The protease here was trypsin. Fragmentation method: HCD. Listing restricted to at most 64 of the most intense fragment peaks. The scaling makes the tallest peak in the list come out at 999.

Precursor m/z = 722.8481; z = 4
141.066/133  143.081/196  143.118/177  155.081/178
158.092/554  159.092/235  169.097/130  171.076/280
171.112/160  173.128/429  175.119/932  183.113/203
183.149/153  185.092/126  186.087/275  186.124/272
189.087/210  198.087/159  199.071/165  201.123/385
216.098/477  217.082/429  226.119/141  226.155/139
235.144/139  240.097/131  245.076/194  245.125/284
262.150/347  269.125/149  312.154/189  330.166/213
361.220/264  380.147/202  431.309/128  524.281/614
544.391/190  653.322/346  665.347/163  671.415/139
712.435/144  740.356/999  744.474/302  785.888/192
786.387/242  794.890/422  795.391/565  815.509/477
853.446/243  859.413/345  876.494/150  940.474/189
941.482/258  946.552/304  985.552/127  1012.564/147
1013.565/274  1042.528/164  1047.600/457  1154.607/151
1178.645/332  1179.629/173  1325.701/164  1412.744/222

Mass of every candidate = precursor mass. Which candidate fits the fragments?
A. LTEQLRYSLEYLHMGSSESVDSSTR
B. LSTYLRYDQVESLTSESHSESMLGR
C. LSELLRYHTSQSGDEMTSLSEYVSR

C, i.e. LSELLRYHTSQSGDEMTSLSEYVSR.

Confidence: confident
Interpreted peaks: 158.092 (y_1-NH3) | 173.128 (a_2) | 175.119 (y_1) | 183.113 (b_2-H2O) | 201.123 (b_2) | 245.125 (y_2-NH3) | 262.150 (y_2) | 312.154 (b_3-H2O) | 330.166 (b_3) | 361.220 (y_3) | 380.147 (internal-SEY) | 524.281 (y_4) | 653.322 (y_5) | 712.435 (b_6) | 740.356 (y_6) | 853.446 (y_7) | 940.474 (y_8) | 1012.564 (b_8)